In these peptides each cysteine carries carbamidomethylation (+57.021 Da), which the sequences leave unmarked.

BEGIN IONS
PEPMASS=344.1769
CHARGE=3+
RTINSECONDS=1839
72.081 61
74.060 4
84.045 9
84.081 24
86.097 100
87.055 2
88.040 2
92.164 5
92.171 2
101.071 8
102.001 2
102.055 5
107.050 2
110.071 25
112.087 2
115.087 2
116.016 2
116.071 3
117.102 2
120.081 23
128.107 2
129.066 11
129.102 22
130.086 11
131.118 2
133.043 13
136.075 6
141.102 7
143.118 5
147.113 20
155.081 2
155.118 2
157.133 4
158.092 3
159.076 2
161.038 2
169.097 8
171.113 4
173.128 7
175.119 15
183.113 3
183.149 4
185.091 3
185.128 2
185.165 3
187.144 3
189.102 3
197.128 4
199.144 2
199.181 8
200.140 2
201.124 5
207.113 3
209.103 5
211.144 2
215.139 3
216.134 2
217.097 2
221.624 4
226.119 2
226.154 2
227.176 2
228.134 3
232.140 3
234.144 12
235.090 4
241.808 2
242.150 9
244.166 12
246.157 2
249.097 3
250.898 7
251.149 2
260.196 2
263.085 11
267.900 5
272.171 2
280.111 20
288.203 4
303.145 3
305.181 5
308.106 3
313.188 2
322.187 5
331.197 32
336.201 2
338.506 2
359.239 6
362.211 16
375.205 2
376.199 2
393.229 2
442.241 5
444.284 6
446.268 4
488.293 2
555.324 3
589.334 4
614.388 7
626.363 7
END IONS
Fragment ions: [(74.060, "y1^2+"), (84.081, "immonium K-17"), (86.097, "immonium L/I"), (110.071, "immonium H"), (120.081, "immonium F"), (129.102, "y1-18"), (130.086, "y1-17"), (133.043, "a1"), (147.113, "y1"), (216.134, "y2-18"), (221.624, "y4^2+"), (234.144, "y2"), (241.808, "y7^3+"), (280.111, "a2"), (305.181, "y3"), (308.106, "b2"), (322.187, "internal AIH"), (362.211, "y7^2+"), (442.241, "y4"), (555.324, "y5"), (626.363, "y6")]
Peptide matches:
1. CFPAIHASK | confident
Modifications: only the fixed ones; Chemical formula: C46H71N13O12S; Mass error: +2.2 ppm; Explained intensity: 45%; Bonds covered: 7 of 8; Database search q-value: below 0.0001; Protein match: Choline transporter-like protein 2 (Slc44a2, Q8BY89); Protein positions: 172-180; Neutral mass: 1029.509 Da

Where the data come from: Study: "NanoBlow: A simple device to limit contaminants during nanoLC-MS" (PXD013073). The analysed material came from Mus musculus. The sample: material: brain tryptic digest; dose: 100 ng peptide injected. Proteolysis was carried out with trypsin. Fragment spectra were generated by HCD and measured on Q Exactive.